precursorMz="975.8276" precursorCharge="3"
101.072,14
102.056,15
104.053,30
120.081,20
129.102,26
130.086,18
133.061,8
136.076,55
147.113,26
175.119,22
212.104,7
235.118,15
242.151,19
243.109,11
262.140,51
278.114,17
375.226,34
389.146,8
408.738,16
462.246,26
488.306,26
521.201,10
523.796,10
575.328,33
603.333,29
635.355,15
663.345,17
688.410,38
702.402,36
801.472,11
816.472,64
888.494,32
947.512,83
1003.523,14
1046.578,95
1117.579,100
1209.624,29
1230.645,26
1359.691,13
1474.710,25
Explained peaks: y1 +K at 147.113, y2 +D at 262.140, y3 +I at 375.226, y4 +I at 488.306, y5 +D at 603.333, y6 +V at 702.402, y7 +V at 801.472, y8 +S at 888.494, y9 +D at 1003.523, y10 +N at 1117.579, y11 +I at 1230.645, y12 +E at 1359.691, y13 +D at 1474.710, b5 at 462.246, b6 +I at 575.328, b7 +L at 688.410, b8 +Q at 816.472, b8++ at 408.738, b9 +M at 947.512, b10 +V at 1046.578, b10++ at 523.796, b11 +Y at 1209.624, y1-H2O at 129.102, y1-NH3 at 130.086, a2 at 101.072, int(PH) at 235.118, int(LQ) at 242.151, int(NQ) at 243.109, int(YN) at 278.114, int(YNQD) at 521.201, imm E at 102.056, imm M at 104.053, imm Y at 136.076
Candidate sequences:
- GAPHVILQMVYNQDEINDSVVDIIDK | 99%
Mods: none
Calculated mass: 2924.4590 Da
Precursor mass error: +0.7 ppm
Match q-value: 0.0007
Species: Trypanosoma brucei
Observed mass: 2924.461 Da

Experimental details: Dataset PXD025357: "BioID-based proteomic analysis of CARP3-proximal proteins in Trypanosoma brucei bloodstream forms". Sample species: Trypanosoma brucei. The sample: material: cells; time: bloodstream form. The protease used was trypsin. Acquisition was done on Q Exactive. Where isotope peaks gave a fragment's charge, it was converted to its singly charged m/z.